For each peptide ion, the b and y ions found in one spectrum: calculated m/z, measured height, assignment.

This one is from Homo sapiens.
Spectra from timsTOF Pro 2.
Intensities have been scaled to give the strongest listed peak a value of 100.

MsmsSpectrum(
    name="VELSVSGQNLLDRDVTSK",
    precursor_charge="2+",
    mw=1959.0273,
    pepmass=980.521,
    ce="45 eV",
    masses=np.array([1432.739, 528.303, 1160.627, 705.389, 434.261, 1526.781, 335.193, 1046.584, 1625.849, 549.288, 429.234]),
    heights=np.array([100, 96, 85, 75, 73, 71, 65, 48, 44, 21, 19]),
    assignment=["y13", "b5", "y10", "y6", "y4", "b14", "y3", "y9", "b15", "y5", "b4"]
)

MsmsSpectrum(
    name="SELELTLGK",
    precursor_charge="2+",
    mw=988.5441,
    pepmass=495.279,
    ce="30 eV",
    masses=np.array([317.218, 660.393, 531.350, 330.166, 773.477, 204.134, 902.519, 459.209, 786.424, 217.082, 572.293, 418.266]),
    heights=np.array([100, 57, 51, 46, 36, 35, 25, 17, 13, 13, 13, 11]),
    assignment=["y3", "y6", "y5", "b3", "y7", "y2", "y8", "b4", "b7", "b2", "b5", "y4"]
)

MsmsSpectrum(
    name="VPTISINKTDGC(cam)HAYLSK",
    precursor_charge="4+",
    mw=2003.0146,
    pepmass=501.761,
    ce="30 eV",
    masses=np.array([581.329, 359.698, 468.224, 510.292, 1151.515, 853.930, 234.145, 525.737, 697.330, 640.309, 935.440, 347.229, 1393.653, 718.388]),
    heights=np.array([100, 86, 79, 77, 77, 70, 58, 53, 42, 32, 30, 25, 14, 12]),
    assignment=["y5", "y6 2+", "y8 2+", "y4", "y10", "y15 2+", "y2", "y9 2+", "y12 2+", "y11 2+", "y8", "y3", "y12", "y6"]
)

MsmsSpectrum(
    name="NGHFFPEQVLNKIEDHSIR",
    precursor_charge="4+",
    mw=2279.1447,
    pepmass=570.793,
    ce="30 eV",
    masses=np.array([603.267, 375.235, 829.363, 499.275, 512.294, 479.214, 627.321, 456.199, 612.838, 556.296, 756.363, 288.203, 309.131, 869.448, 662.373, 1224.670, 839.450, 957.421, 256.651, 415.185, 1111.585]),
    heights=np.array([100, 59, 59, 58, 57, 52, 41, 39, 39, 38, 38, 37, 34, 30, 27, 21, 20, 16, 16, 16, 8]),
    assignment=["b5", "y3", "b7", "y8 2+", "y4", "b8 2+", "y5", "b4", "y10 2+", "y9 2+", "y6", "y2", "b3", "y7", "y11 2+", "y10", "y14 2+", "b8", "y4 2+", "b7 2+", "y9"]
)

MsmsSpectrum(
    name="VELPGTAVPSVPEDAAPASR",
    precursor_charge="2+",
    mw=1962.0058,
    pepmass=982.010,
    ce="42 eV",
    masses=np.array([501.278, 668.361, 1196.591, 1366.696, 913.437, 1050.583, 496.277, 597.324, 342.202, 951.515, 767.430, 572.315, 229.118, 430.241, 1099.538, 1295.659, 439.255, 687.342, 1012.506, 1621.818]),
    heights=np.array([100, 68, 67, 65, 61, 56, 55, 53, 48, 43, 37, 36, 28, 23, 20, 20, 12, 9, 9, 9]),
    assignment=["y5", "b7", "y12", "y14", "y9", "b11", "b5", "b6", "b3", "b10", "b8", "y6", "b2", "y4", "y11", "y13", "b4", "y7", "y10", "y17"]
)

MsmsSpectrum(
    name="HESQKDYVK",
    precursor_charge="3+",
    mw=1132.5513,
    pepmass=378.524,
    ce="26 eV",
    masses=np.array([482.199, 267.109, 363.164, 524.271, 444.696, 652.366, 725.321, 354.141, 409.245, 305.651]),
    heights=np.array([100, 71, 57, 50, 48, 46, 46, 42, 33, 28]),
    assignment=["b4", "b2", "b6 2+", "y4", "b7 2+", "y5", "b6", "b3", "y3", "b5 2+"]
)

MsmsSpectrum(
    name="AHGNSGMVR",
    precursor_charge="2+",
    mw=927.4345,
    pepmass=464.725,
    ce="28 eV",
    masses=np.array([720.346, 380.168, 663.324, 549.281, 266.125, 655.262]),
    heights=np.array([100, 73, 48, 43, 31, 13]),
    assignment=["y7", "b4", "y6", "y5", "b3", "b7"]
)

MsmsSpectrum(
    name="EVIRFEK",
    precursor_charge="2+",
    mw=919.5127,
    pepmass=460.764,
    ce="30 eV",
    masses=np.array([692.409, 423.224, 791.477, 774.414, 498.303, 579.325]),
    heights=np.array([100, 94, 69, 45, 20, 20]),
    assignment=["y5", "y3", "y6", "b6", "b4", "y4"]
)

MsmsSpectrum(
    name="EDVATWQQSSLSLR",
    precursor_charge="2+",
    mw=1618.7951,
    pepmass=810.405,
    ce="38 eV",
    masses=np.array([288.203, 1104.580, 918.500, 1276.664, 415.182, 516.230, 790.442, 702.309, 344.145, 662.383, 1205.627, 575.351, 375.235, 488.319]),
    heights=np.array([100, 75, 69, 68, 65, 65, 63, 32, 30, 30, 30, 15, 14, 12]),
    assignment=["y2", "y9", "y8", "y11", "b4", "b5", "y7", "b6", "b3", "y6", "y10", "y5", "y3", "y4"]
)

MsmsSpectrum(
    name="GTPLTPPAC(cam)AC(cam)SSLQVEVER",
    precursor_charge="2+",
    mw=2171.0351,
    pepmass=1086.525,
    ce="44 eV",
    masses=np.array([403.230, 532.273, 470.261, 1213.534, 1046.548, 369.213, 759.400, 1605.736, 631.341, 872.484, 966.471, 1206.578]),
    heights=np.array([100, 95, 88, 88, 86, 83, 59, 58, 39, 38, 33, 17]),
    assignment=["y3", "y4", "b5", "b12", "y9", "b4", "y6", "y14", "y5", "y7", "b10", "y10"]
)